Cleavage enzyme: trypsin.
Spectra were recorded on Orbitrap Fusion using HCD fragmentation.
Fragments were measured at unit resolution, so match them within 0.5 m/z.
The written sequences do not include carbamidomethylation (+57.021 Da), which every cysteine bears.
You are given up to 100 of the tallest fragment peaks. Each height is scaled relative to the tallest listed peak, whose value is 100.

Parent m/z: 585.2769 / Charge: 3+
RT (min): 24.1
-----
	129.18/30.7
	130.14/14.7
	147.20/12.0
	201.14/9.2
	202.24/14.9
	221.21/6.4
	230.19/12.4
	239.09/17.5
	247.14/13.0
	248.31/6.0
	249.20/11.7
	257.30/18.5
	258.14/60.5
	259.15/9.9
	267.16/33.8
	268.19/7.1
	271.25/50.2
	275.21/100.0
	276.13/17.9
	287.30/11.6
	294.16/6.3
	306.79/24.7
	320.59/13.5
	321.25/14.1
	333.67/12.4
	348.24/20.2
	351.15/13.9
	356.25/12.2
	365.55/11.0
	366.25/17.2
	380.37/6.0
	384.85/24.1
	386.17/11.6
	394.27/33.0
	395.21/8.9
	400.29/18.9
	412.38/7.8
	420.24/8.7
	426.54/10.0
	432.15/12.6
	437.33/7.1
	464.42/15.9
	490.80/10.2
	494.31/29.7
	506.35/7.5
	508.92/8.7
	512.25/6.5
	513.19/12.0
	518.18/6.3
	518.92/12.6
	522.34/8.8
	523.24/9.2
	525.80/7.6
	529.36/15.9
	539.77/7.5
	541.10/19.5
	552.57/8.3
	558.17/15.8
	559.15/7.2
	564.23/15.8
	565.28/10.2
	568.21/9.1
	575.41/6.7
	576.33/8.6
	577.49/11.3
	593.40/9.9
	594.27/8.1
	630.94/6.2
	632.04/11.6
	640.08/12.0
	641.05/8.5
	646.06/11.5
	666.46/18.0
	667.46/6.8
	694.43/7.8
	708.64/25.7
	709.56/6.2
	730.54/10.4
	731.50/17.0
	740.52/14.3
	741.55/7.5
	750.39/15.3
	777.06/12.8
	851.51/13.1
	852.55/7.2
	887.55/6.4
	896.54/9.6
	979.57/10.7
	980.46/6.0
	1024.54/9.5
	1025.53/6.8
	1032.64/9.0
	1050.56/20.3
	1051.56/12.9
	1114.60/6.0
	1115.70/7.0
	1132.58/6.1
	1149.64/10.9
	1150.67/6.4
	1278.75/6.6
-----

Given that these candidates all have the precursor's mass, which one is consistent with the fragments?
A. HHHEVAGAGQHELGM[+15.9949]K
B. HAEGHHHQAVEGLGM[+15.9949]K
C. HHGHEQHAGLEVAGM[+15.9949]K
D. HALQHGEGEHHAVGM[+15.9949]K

Option A.

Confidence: confident, 99%
Assignments: 129.18 [y1-H2O+], 147.20 [y1+], 247.14 [a2+], 271.25 [b4++], 275.21 [b2+], 294.16 [y2+], 351.15 [y3+], 356.25 [b6++], 384.85 [b7++], 394.27 [b3-H2O+], 395.21 [b3-H2O+ iso1], 412.38 [b3+], 420.24 [b8++], 464.42 [y4+], 522.34 [y10++], 523.24 [b4-H2O+], 539.77 [y15+++], 541.10 [b4+], 558.17 [y11++], 575.41 [y5-H2O+], 576.33 [y5-NH3+], 593.40 [y5+], 646.06 [b12++], 730.54 [y6+], 740.52 [y14++], 750.39 [b7-H2O+], 896.54 [b9+], 1024.54 [b10+], 1114.60 [y11+]